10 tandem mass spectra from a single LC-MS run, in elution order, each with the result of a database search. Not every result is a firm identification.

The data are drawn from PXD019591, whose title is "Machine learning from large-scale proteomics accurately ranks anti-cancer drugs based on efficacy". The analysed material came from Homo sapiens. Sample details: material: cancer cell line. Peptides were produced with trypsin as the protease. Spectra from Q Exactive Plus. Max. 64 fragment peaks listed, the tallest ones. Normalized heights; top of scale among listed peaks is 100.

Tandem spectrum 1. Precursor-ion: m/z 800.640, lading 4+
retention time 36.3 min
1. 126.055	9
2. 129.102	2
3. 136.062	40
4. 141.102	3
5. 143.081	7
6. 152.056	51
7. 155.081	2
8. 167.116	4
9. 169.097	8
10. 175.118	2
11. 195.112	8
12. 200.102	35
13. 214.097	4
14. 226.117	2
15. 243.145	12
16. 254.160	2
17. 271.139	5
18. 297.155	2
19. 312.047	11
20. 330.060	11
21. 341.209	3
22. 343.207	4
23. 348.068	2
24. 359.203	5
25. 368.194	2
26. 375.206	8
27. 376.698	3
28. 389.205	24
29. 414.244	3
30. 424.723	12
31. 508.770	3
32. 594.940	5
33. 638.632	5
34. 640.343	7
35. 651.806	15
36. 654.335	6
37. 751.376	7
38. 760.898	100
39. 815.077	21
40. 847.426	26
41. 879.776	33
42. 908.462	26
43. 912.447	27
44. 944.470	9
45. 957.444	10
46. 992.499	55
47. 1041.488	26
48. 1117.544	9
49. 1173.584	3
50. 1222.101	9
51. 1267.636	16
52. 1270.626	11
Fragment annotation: 760.90 is y17++, 992.50 is y22-H3PO4++, 200.10 is b3, 1041.49 is y22++, 908.46 is y20-H3PO4++, 1267.64 is y15, 243.15 is a4, 1270.63 is y28-H3PO4++, 957.44 is y20++, 1222.10 is y27-H3PO4++, 195.11 is int. PP, 169.10 is int. AP, 143.08 is b2, 638.63 is y20+++, 271.14 is b4, 167.12 is int. PP-CO, 343.21 is y3, 141.10 is int. AP-CO, 1173.58 is y26-H3PO4++, 341.21 is y7++, 414.24 is y4, 297.16 is int. AGAP, 226.12 is int. GAP, 155.08 is int. PG, 368.19 is b5, 254.16 is int. PR, 175.12 is y1
Putative IDs:
1. AAGAPPPPPPGHAPAPES(ph)PRPGSGSGSGPGLAPAR | 90%
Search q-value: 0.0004; Source protein: Zinc finger protein ZFPM1 (ZFPM1, Q8IX07); Measured neutral mass: 3198.531 Da

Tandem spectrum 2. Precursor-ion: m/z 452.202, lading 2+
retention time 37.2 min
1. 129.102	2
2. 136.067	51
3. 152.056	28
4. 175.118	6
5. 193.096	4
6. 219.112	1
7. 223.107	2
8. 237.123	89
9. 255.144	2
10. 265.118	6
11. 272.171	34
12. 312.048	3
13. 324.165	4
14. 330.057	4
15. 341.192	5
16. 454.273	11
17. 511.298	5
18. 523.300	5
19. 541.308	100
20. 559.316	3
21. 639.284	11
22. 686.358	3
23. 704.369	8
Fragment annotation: 541.31 is y5-H3PO4, 237.12 is a2, 272.17 is y2, 639.28 is y5, 454.27 is y4-H3PO4, 704.37 is y6-H3PO4, 175.12 is y1, 265.12 is b2, 341.19 is y3-H3PO4, 255.14 is y2-NH3
Putative IDs:
1. TYSLS(ph)PR | 95%
Source protein: LIM domain-binding protein 1 (LDB1, Q86U70); Measured neutral mass: 902.389 Da

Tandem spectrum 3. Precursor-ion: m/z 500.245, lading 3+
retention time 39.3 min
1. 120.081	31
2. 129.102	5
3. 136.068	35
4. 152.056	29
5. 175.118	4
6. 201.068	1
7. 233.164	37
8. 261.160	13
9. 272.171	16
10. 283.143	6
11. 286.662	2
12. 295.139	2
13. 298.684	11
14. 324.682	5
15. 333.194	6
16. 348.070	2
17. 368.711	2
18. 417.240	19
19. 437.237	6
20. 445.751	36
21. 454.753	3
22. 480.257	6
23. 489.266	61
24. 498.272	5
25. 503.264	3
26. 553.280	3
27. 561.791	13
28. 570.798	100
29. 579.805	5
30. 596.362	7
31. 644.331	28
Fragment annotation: 570.80 is y11-H3PO4++, 489.27 is y10-H3PO4++, 233.16 is a2, 445.75 is y9-H3PO4++, 120.08 is imm F, 644.33 is y12-H3PO4++, 417.24 is y8-H3PO4++, 272.17 is y2, 261.16 is b2, 298.68 is y5++, 596.36 is y5, 333.19 is y6-H3PO4++, 175.12 is y1, 368.71 is y7-H3PO4++
Putative IDs:
1. IFYSGPAS(ph)PARPR | 99%
Source protein: ATPase family AAA domain-containing protein 2 (ATAD2, Q6PL18); Measured neutral mass: 1497.713 Da

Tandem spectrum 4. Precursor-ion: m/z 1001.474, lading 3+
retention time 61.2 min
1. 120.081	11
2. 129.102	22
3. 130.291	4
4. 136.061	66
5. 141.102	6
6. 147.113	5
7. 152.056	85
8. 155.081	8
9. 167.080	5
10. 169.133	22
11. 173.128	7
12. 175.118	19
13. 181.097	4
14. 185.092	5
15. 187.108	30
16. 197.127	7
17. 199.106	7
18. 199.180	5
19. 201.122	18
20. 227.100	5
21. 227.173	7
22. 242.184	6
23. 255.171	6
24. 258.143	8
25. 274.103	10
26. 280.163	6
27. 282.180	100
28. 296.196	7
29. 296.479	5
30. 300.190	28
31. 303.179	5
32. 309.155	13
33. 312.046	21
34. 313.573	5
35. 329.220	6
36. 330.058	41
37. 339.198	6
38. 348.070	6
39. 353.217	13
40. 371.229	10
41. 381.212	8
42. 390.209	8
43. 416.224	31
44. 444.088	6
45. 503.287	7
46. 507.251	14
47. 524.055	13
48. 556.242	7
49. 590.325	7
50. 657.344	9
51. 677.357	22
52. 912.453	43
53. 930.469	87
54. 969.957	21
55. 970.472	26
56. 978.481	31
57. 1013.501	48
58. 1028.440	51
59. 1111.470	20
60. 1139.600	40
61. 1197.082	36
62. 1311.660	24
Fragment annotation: 282.18 is b3-H2O, 930.47 is b9-H2O, 1028.44 is y9, 187.11 is b2, 300.19 is b3, 677.36 is y6, 1111.47 is y10-H3PO4, 175.12 is y1, 371.23 is int. SLLG, 390.21 is y3, 590.33 is y5, 556.24 is y10-H3PO4++, 503.29 is y4, 303.18 is y2
Putative IDs:
1. VSLLGPVTT(ph)PEHQLLKT(ph)PSS(ph)SSLSQR | 45%
2. VSLLGPVT(ph)TPEHQLLKT(ph)PSS(ph)SSLSQR | 15%
3. VSLLGPVTT(ph)PEHQLLKT(ph)PS(ph)SSSLSQR | 15%
4. VSLLGPVT(ph)TPEHQLLKT(ph)PS(ph)SSSLSQR | 5%
5. something else | 20%
Source protein: Rac GTPase-activating protein 1 (RACGAP1, Q9H0H5); Measured neutral mass: 3001.400 Da

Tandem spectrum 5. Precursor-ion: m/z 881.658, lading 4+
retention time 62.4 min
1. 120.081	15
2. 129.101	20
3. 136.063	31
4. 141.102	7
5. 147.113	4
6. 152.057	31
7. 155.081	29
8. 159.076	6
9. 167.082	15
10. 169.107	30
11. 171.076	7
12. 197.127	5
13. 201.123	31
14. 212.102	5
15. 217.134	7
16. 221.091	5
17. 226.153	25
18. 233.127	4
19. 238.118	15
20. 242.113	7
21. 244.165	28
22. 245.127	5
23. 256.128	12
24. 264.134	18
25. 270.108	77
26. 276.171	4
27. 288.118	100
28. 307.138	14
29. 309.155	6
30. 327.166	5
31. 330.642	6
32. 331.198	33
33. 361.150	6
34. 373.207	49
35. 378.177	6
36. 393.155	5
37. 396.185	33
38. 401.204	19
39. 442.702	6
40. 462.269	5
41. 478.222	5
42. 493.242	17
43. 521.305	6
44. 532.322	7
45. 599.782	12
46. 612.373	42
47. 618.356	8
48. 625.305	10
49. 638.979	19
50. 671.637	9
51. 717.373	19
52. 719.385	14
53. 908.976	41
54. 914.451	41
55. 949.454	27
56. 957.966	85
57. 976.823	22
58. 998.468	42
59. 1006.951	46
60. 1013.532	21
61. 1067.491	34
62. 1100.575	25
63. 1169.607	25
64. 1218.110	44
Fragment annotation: 288.12 is b3, 957.97 is y17-H3PO4++, 270.11 is b3-H2O, 373.21 is a4, 1006.95 is y17++, 1218.11 is y23-H3PO4++, 612.37 is y6, 331.20 is y3, 155.08 is b2-H2O, 244.17 is y2, 1169.61 is y22-H3PO4++, 226.15 is y2-H2O, 1100.58 is y11-H3PO4, 129.10 is y1-H2O, 401.20 is b4, 238.12 is int. PAS-H2O, 120.08 is imm F, 256.13 is int. PAS, 599.78 is y11++, 671.64 is y17+++, 217.13 is int. PF-CO, 521.31 is int. PPVAGV, 159.08 is int. AS, 327.17 is int. PASA, 462.27 is int. PPPVA, 245.13 is int. PF, 197.13 is int. PV, 276.17 is int. FK, 147.11 is y1
Putative IDs:
1. ATDIPASAS(ph)PPPVAGVPFFKQS(ph)PGHQS(ph)PLASPK | 75%
2. ATDIPAS(ph)ASPPPVAGVPFFKQS(ph)PGHQS(ph)PLASPK | 15%
Source protein: Zinc finger protein 687 (ZNF687, Q8N1G0); Measured neutral mass: 3522.603 Da

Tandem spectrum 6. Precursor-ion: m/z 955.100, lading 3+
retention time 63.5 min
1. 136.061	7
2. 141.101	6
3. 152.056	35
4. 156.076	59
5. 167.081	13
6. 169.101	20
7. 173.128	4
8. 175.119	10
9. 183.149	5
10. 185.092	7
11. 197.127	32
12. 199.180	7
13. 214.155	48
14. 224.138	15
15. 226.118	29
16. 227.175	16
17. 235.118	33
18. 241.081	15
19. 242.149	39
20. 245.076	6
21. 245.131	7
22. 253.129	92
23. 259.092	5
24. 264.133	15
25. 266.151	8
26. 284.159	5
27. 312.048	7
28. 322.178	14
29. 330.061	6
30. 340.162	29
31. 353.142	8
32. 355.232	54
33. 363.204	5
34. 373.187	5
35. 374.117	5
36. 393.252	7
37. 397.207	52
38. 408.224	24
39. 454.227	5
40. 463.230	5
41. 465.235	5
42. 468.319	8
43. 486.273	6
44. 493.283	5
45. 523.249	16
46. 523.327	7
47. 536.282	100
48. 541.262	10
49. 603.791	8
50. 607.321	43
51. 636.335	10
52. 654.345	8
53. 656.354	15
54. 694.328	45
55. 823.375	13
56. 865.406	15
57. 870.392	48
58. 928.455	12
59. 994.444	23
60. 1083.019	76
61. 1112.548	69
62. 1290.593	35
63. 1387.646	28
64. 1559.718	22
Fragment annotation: 536.28 is y5, 253.13 is y2, 156.08 is y1, 397.21 is int. PALD, 870.39 is y17-H3PO4++, 214.16 is a2, 694.33 is y13++, 607.32 is y6, 242.15 is b2, 1290.59 is y12, 235.12 is y2-H2O, 197.13 is int. PV, 340.16 is y3, 1387.65 is y13, 994.44 is y9, 523.25 is int. PPAQE, 865.41 is y8, 224.14 is b2-H2O, 241.08 is int. EE-H2O, 322.18 is b3-NH3, 167.08 is int. SP-H2O, 541.26 is int. PALDGS, 266.15 is int. PPA, 245.13 is int. LM, 523.33 is b5, 185.09 is int. SP, 259.09 is int. EE, 284.16 is int. PVS, 454.23 is int. PALDG
Putative IDs:
1. QLPALDGSLMGPES(ph)PPAQEEEAPVSPH | 45%
2. QLPALDGS(ph)LMGPESPPAQEEEAPVSPH | 40%
Source protein: Protein KRI1 homolog (KRI1, Q8N9T8); Measured neutral mass: 2862.278 Da

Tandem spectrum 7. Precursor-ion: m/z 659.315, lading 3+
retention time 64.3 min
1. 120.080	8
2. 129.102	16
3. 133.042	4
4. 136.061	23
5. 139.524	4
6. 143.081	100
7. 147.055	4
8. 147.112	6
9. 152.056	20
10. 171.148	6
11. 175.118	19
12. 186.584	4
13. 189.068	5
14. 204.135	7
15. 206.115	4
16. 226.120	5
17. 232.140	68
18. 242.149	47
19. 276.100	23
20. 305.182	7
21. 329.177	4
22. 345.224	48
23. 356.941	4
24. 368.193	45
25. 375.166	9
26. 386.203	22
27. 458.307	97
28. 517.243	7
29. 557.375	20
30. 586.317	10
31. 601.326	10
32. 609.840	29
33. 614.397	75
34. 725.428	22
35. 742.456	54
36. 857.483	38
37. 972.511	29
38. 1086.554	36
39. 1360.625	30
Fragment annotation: 143.08 is b1, 458.31 is y4, 614.40 is y6, 232.14 is y2, 742.46 is y7, 345.22 is y3, 242.15 is b2, 368.19 is b4-H2O, 857.48 is y8, 1086.55 is y10, 1360.63 is y12, 972.51 is y9, 276.10 is int. SGM, 725.43 is y7-NH3, 386.20 is b4, 557.38 is y5, 175.12 is y1, 375.17 is int. VSGM, 517.24 is b5, 189.07 is int. GM, 133.04 is imm C(cam), 329.18 is b3
Putative IDs:
1. (carb)-VVSGMVNC(cam)NDDQGVLLGR | 90%
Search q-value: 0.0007; Source protein: Protein-glutamine gamma-glutamyltransferase 2 (TGM2, P21980); Measured neutral mass: 1974.923 Da

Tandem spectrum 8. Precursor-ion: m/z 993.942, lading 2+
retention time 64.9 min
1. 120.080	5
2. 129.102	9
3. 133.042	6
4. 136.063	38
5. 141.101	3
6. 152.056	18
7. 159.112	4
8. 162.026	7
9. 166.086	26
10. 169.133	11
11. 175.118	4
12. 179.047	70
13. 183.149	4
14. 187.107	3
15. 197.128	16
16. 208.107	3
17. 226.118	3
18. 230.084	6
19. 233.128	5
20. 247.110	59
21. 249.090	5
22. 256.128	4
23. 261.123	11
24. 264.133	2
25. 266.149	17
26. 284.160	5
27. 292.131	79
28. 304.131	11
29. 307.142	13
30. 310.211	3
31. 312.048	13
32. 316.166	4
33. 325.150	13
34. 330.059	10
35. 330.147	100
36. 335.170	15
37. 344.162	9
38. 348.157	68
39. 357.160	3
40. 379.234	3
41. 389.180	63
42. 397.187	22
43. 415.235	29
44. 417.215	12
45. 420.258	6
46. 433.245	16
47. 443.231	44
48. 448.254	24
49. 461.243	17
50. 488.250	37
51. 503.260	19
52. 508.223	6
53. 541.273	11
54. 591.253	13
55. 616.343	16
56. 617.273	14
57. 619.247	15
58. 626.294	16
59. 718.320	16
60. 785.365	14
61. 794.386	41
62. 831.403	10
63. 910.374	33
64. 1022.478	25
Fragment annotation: 330.15 is b3-H2O, 292.13 is y2, 179.05 is y1, 348.16 is b3, 389.18 is int. PYQ, 247.11 is b2, 443.23 is b4-H2O, 488.25 is y4, 910.37 is y8, 397.19 is int. PMPA, 461.24 is b4, 433.25 is a4, 197.13 is int. PV, 619.25 is int. PASS(ph)PV, 617.27 is int. PYQPM, 261.12 is int. PY, 169.13 is int. PV-CO, 831.40 is b7-H2O, 133.04 is imm C(cam), 233.13 is int. PY-CO, 249.09 is int. M(ox)T, 284.16 is b3-CH4SO, 256.13 is int. PAS, 310.21 is int. PVI, 226.12 is int. QP, 357.16 is int. QPM
Putative IDs:
1. VM(ox)TIPYQPMPASS(ph)PVIC(cam) | 60%
2. VM(ox)TIPYQPMPAS(ph)SPVIC(cam) | 20%
3. something else | 20%
Measured neutral mass: 1985.869 Da

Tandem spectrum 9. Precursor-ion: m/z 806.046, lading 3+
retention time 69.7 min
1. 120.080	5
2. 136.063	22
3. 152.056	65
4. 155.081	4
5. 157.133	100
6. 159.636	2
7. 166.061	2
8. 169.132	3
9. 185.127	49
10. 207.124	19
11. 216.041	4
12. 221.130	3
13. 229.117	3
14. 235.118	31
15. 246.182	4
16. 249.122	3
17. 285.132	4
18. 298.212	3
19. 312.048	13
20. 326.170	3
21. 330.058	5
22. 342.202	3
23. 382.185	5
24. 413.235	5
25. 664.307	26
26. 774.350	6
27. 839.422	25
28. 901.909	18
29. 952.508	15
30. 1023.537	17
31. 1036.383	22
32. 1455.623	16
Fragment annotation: 157.13 is a2, 185.13 is b2, 235.12 is int. PH, 664.31 is y5, 1036.38 is y7, 207.12 is int. PH-CO, 1023.54 is b9, 120.08 is imm F, 382.19 is int. PHF, 413.24 is b4, 216.04 is imm Y(ph), 285.13 is int. HF, 229.12 is int. LD, 298.21 is b3, 249.12 is int. FT, 326.17 is int. PDL, 342.20 is int. ILD, 221.13 is int. FT-CO
Putative IDs:
1. AILDIERPDLMIY(ph)EPHFTY | 80%
2. AILDIERPDLMIYEPHFTY(ph) | 5%
Source protein: Dematin (DMTN, Q08495); Measured neutral mass: 2415.116 Da

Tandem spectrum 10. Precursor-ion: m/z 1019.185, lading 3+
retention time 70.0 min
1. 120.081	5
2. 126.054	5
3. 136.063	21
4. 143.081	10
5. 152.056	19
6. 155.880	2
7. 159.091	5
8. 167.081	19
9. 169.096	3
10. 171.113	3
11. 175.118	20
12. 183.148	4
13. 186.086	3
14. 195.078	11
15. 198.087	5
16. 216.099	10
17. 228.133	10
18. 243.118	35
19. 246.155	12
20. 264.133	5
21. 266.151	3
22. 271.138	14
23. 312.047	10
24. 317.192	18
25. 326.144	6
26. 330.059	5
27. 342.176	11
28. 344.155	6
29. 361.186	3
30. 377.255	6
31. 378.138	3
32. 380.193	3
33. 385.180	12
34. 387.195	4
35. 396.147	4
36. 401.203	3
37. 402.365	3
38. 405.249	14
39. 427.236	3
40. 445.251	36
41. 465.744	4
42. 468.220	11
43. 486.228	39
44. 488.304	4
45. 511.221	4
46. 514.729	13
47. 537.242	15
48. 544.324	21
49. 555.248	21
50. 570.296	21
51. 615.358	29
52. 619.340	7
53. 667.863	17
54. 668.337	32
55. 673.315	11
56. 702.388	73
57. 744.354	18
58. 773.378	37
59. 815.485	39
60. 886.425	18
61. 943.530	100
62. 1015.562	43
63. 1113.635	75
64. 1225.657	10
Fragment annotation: 943.53 is y9, 1113.64 is y11, 702.39 is y7, 486.23 is b4, 445.25 is y4, 668.34 is b6-H2O, 615.36 is y6, 544.32 is y5, 555.25 is b5-H2O, 175.12 is y1, 886.43 is b8, 317.19 is y3, 271.14 is b2, 246.16 is y2, 385.18 is b3, 468.22 is b4-H2O, 342.18 is int. VQN, 216.10 is int. NT, 228.13 is int. VQ, 143.08 is b1, 344.16 is int. QNT, 326.14 is int. QNT-H2O, 198.09 is int. NT-H2O, 401.20 is int. SLEA, 186.09 is int. NA, 171.11 is int. GI
Putative IDs:
1. (carb)-VQNTSLEAIVQNASSDNQGIQLSAVQAAR | 90%
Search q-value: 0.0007; Source protein: Importin subunit alpha-3 (KPNA4, O00629); Measured neutral mass: 3054.533 Da